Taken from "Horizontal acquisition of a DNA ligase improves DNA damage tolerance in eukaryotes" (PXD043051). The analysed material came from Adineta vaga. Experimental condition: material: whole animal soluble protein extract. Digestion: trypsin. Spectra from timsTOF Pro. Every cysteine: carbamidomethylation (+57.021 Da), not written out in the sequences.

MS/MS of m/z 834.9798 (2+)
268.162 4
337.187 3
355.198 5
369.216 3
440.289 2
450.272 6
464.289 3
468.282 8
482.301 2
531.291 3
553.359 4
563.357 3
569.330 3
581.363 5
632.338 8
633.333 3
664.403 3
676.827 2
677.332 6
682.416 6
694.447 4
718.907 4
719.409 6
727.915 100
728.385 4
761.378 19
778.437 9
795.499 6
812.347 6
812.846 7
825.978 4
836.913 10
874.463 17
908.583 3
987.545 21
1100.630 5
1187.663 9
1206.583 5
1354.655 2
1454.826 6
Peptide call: ITPGLSILLETNIER
Assignment confidence: almost certain, 99%
PTMs: none; Chemical formula: C74H129N19O24; Calculated monoisotopic mass: 1667.9458 Da; Precursor error: -0.4 ppm; Explained intensity: 78%; Bonds covered: 10 of 14; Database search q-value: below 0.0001; Precursor neutral mass: 1667.945 Da; Residues whose order the peaks leave open: P3-G4, N12-R15
Annotation: 355.198 int. PGLS | 369.216 b4 | 464.289 b5-18 | 468.282 int. PGLSI | 482.301 b5 | 531.291 y4 | 569.330 b6 | 581.363 int. PGLSIL | 632.338 y5 | 664.403 b7-18 | 682.416 b7 | 718.907 y13-18^2 | 719.409 y13-17^2 | 727.915 y13^2 | 761.378 y6 | 778.437 y14^2 | 795.499 b8 | 825.978 prec-18^2 | 874.463 y7 | 908.583 b9 | 987.545 y8 | 1100.630 y9 | 1187.663 y10 | 1454.826 y13